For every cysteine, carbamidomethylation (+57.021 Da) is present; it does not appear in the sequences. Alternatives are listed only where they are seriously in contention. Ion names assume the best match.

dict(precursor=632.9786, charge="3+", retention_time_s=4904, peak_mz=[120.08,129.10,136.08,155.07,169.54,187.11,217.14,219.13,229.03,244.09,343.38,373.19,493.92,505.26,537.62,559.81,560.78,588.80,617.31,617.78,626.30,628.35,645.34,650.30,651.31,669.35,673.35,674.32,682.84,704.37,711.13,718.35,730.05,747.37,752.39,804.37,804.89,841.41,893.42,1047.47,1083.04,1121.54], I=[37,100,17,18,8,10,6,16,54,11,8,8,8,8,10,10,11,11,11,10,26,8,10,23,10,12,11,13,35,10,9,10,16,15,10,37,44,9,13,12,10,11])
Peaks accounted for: 120.08 -> immonium F, 219.13 -> y2, 373.19 -> internal QML, 560.78 -> b9 2+, 617.78 -> b10-NH3 2+, 626.30 -> b10 2+, 650.30 -> b5, 674.32 -> b11-NH3 2+, 682.84 -> b11 2+, 893.42 -> b7
Interpretation: KCFDVKDVQMLQDAIS - 0.99
Molecular formula: C81H133N21O27S2; Monoisotopic mass: 1895.9121 Da; Intensity explained: 26%; Backbone bonds with an ion: 6 of 15; Taxon: Homo sapiens; Measured neutral mass: 1895.914 Da

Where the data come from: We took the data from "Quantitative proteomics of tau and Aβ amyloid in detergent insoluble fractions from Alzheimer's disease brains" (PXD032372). The sample analysed here came from Homo sapiens. The sample: material: frontal cortex; clinical group: Alzheimer's disease. The proteins had been digested by Lys-N. Instrument: Orbitrap Eclipse (fragmentation by HCD).